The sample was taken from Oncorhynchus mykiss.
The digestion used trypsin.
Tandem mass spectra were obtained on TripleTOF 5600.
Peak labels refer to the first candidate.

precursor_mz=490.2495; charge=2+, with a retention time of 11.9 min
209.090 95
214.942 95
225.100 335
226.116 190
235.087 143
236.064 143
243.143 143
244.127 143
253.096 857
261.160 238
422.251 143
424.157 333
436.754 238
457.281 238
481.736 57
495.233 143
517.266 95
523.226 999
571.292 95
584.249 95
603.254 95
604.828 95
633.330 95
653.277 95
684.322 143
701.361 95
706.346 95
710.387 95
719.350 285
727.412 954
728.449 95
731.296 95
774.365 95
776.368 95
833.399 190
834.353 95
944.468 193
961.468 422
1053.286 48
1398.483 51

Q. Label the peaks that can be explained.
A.
- 225.100: a2
- 235.087: b2-H2O
- 244.127: y2-NH3
- 253.096: b2
- 261.160: y2
- 424.157: b4
- 457.281: y4
- 481.736: prec-NH3++
- 495.233: a5
- 523.226: b5
- 603.254: b6-NH3
- 710.387: y7-NH3
- 719.350: b7
- 727.412: y7
- 833.399: b8

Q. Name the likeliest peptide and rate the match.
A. DHGNVPVNK
Reliability: very high, 99%

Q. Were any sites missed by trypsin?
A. Count: 0.